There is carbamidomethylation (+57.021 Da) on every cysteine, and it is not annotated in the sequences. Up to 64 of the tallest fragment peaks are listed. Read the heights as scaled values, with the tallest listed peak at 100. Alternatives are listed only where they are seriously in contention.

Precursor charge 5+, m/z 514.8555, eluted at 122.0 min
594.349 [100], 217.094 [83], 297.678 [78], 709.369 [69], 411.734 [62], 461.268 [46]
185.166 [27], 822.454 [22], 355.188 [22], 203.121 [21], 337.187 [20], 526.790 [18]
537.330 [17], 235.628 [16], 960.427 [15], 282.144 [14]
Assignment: EGLMTTIHAYTGDQMVLDGPHRK, strong, 90%
Elemental formula: C110H176N32O35S2
Bond coverage: 6 of 22
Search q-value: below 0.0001
Organism: Streptococcus mutans
Residues the ladder does not order: E1-Q14, P20-K23
Fragment matches: y4 537.330, y5 594.349, y5(2+) 297.678, y6 709.369, y6(2+) 355.188, y7 822.454, y7(2+) 411.734, y8(2+) 461.268, y9(2+) 526.790, b3-H2O 282.144

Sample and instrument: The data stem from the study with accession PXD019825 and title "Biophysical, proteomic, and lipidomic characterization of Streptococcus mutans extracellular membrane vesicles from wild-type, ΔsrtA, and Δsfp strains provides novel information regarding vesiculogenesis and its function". The sample was sourced from Streptococcus mutans serotype C. Protease for the digest: trypsin. Instrument = Q Exactive HF.